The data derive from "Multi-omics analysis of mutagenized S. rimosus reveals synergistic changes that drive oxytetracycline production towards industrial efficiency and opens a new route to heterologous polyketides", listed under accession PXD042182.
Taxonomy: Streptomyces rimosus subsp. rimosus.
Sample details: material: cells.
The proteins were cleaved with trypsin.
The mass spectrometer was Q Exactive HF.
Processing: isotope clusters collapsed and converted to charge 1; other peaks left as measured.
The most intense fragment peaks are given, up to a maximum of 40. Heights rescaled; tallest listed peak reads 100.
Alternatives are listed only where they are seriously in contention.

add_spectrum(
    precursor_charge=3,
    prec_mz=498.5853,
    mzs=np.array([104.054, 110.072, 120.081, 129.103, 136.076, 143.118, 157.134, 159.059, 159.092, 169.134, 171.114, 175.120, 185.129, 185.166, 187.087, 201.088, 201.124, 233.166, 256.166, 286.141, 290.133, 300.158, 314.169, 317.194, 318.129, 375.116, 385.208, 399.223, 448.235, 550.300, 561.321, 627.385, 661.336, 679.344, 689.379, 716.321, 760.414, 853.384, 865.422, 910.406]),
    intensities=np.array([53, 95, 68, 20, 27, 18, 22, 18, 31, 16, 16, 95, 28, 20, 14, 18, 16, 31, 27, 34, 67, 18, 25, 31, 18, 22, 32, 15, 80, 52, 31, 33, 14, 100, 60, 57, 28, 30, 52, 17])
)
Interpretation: FISDGDVAGAIMAAR (confidence 90%)
Mods: none
Precursor mass error: -0.2 ppm
Share of listed intensity explained: 41%
Observed mass: 1492.734 Da
Fragment matches:
- immonium M, 104.054
- immonium F, 120.081
- y1, 175.120
- a2, 233.166
- DVA internal, 286.141
- y3, 317.194
- SDGD internal, 375.116
- y4, 448.235
- y5, 561.321
- y7, 689.379
- b7-H2O, 716.321
- y8, 760.414